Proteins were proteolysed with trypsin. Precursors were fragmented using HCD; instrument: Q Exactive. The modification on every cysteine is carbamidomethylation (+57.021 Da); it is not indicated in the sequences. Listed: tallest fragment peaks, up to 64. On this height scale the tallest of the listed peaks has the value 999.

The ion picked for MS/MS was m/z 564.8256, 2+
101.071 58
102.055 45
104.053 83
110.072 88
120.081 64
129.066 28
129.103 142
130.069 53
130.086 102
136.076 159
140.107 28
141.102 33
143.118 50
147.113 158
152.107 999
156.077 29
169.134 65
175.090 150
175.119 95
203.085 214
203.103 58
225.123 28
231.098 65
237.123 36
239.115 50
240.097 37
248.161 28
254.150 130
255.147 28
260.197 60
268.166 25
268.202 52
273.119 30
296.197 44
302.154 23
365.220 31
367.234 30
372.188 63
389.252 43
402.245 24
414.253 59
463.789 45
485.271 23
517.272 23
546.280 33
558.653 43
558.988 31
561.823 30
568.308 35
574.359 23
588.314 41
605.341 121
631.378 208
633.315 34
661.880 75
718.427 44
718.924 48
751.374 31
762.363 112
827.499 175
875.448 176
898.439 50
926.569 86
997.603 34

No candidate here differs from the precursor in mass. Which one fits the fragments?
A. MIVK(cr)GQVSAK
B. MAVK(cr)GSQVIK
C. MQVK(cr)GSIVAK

MAVK(cr)GSQVIK, choice B. b and y ions matched to peaks: 2 for A, 11 for B and 3 for C.

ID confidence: 99%
Annotated peaks:
  147.113 y1
  260.197 y2
  574.359 y5
  631.378 y6
  827.499 y7
  414.253 y7^2+
  926.569 y8
  463.789 y8^2+
  997.603 y9
  203.085 b2
  302.154 b3
  129.103 y1-18
  130.086 y1-17
  175.090 a2
  273.119 internal GSQ
  367.234 internal AVK(cr)
  372.188 internal GSQV
  101.071 Imm-Q
  104.053 Imm-M